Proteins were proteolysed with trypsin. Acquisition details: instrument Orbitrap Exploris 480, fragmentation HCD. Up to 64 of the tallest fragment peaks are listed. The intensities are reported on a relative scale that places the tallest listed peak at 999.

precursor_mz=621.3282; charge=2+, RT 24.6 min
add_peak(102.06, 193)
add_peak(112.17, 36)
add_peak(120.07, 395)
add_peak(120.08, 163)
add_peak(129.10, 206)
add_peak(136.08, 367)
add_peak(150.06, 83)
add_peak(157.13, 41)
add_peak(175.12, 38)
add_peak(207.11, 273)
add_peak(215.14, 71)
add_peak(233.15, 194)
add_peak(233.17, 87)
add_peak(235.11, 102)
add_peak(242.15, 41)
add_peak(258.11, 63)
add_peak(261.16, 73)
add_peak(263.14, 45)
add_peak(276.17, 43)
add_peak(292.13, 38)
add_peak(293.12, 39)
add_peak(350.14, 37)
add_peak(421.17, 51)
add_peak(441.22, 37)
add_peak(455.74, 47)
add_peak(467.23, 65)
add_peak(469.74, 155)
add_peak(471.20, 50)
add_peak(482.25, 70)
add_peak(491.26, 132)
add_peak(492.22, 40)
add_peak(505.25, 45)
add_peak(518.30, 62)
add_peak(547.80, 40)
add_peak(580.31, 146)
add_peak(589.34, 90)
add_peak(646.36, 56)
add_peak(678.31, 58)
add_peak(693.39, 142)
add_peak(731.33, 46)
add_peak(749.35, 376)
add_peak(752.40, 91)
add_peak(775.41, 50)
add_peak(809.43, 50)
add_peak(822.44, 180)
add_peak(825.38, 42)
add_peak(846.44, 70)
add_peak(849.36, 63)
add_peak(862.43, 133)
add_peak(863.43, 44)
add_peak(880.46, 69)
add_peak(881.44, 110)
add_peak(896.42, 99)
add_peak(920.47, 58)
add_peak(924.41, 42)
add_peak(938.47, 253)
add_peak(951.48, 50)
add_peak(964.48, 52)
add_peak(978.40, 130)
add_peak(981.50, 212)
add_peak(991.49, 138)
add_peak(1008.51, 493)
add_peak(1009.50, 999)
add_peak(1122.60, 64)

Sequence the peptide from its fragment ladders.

Neutral mass 1240.642 Da (precursor m/z 621.3282, 2+).

y-ion series, C-terminus onward, starting at 19.018 (water plus a proton):
y1 120.07: +101.05 = T
y2 233.15: +113.08 = L/I
y? 981.50: +748.35 = a gap that this step does not resolve
Last y ion to MH+: 260.15 = tentatively F + L/I, order unknown

From the N-terminus, the b series, with one proton (1.007) as its origin:
b2 261.16: +260.15 = tentatively F + L/I, order unknown
b4 518.30: +257.14 = tentatively E + K, or R + T, order unknown
b5 589.34: +71.04 = A
b6 752.40: +163.06 = Y
b7 881.44: +129.04 = E
b8 938.47: +57.03 = G
b9 1009.50: +71.03 = A
b10 1122.60: +113.10 = L/I
From the final b ion to the whole peptide (MH+ minus water): 101.04 = T

So far the sequence reads {260.15}{257.14}AYEGALT, with masses in place of the unread parts. I and L are not distinguished.

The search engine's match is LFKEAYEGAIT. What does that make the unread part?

Gap 260.15 -> LF (260.152)
Gap 257.14 -> KE (257.138)
Peptide mass: 1240.634 Da (calculated).

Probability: 0.99
Peak assignments: y1-H2O 102.06 | y1 120.07 | immonium F 120.08 | immonium Y 136.08 | internal AY-CO 207.11 | y2-H2O 215.14 | y2 233.15 | a2 233.17 | internal AY 235.11 | internal GAI 242.15 | internal EGA 258.11 | b2 261.16 | internal FK 276.17 | internal YE 293.12 | internal YEG 350.14 | internal AYEG 421.17 | b7^2+ 441.22 | b8^2+ 469.74 | y9-H2O^2+ 482.25 | y9^2+ 491.26 | b9^2+ 505.25 | b4 518.30 | b5 589.34 | b6 752.40 | b7-H2O 863.43 | b7 881.44 | b8-H2O 920.47 | b8 938.47 | y9-NH3 964.48 | y9 981.50 | b9-H2O 991.49 | b9 1009.50 | b10 1122.60